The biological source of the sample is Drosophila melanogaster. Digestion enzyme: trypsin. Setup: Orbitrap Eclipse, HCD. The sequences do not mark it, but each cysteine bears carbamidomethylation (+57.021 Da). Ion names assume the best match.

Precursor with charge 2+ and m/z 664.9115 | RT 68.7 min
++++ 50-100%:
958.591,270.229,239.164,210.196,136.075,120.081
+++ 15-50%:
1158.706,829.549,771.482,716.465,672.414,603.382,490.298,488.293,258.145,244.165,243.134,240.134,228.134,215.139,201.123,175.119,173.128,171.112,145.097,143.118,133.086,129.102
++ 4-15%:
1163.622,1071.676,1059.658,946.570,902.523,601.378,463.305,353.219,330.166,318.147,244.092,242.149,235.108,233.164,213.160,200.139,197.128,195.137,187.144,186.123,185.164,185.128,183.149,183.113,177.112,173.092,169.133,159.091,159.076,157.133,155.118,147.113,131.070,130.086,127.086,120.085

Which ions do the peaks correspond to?
143.12 [a2]; 171.11 [b2]; 175.12 [y1]; 240.13 [b3-H2O]; 258.15 [b3]; 330.17 [internal SIE]; 353.22 [b4-H2O]; 490.30 [y4]; 603.38 [y5]; 716.47 [y6]; 829.55 [y7]; 958.59 [y8]; 1071.68 [y9]; 1158.71 [y10]

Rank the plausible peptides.
1. VASIEILLTTIR - confident, 99%
Apparently also in the isolation window: TADQISSLEHTTLVSGLMVALAGGKR, 4+, precursor 664.61. Ions: 173.09 [b2]; 488.29 [y5]; 601.38 [y6]; 672.41 [y7]; 771.48 [y8]; 902.52 [y9]